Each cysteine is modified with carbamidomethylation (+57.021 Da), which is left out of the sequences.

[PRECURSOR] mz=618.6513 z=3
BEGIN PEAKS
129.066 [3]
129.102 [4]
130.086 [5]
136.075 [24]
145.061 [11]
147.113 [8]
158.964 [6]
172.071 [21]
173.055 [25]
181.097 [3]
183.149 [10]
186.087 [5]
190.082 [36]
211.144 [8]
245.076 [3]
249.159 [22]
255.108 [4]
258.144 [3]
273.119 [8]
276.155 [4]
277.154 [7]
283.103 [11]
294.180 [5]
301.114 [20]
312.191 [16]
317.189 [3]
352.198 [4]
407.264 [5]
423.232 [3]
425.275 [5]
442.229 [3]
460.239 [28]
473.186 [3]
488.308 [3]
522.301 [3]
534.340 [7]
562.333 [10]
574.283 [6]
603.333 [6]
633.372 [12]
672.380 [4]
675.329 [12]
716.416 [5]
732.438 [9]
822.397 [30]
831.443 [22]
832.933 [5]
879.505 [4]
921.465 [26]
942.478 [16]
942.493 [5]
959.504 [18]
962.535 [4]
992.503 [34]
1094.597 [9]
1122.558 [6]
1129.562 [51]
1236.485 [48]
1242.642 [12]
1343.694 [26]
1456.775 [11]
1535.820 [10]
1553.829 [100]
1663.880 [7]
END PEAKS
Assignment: N(deam)GQPITLHAVFTNPSEK
ID confidence: 0.85
Lower-ranked matches: NGQ(deam)PITLHAVFTNPSEK, probability 0.10
Too few site-determining ions to place the modification firmly.
Molecular formula: C82H128N22O27
Calculated mass: 1852.9319 Da
Mass error: +0.1 ppm
Cleavages seen: 14 of 16
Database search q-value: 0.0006
Taxon: Nitrososphaera viennensis
Order not shown by the fragments: N1-G2, P14-S15
Fragment annotation for the leading candidate: 129.102 y1-H2O, 130.086 y1-NH3, 145.061 a2, 147.113 y1, 173.055 b2, 183.149 PI-CO internal, 186.087 GQ internal, 211.144 PI internal, 258.144 y2-H2O, 273.119 a3, 276.155 y2, 283.103 b3-H2O, 294.180 PIT-H2O internal, 301.114 b3, 312.191 PIT internal, 352.198 TLH internal, 423.232 TLHA internal, 425.275 PITL internal, 442.229 y4-H2O, 460.239 y4, 562.333 PITLH internal, 574.283 y5, 633.372 PITLHA internal, 675.329 y6, 822.397 y7, 832.933 y15-NH3^2, 921.465 y8, 992.503 y9, 1129.562 y10, 1242.642 y11, 1343.694 y12, 1456.775 y13, 1535.820 y14-H2O, 1553.829 y14, 1663.880 y15-H2O

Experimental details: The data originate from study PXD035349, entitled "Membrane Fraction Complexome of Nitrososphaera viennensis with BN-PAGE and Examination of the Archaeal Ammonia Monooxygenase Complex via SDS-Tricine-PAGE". The sample was taken from Nitrososphaera viennensis EN76. Recorded for this sample: strain: EN76; material: membrane fraction; medium: freshwater medium with ammonium chloride and pyruvate; setting: continuous bioreactor culture; extract: n-dodecyl-beta-D-maltoside solubilised membrane proteins, gel bands. Digest: trypsin. Data were collected on Q Exactive HF. Charge deconvolution was applied to those fragments whose charge was readable.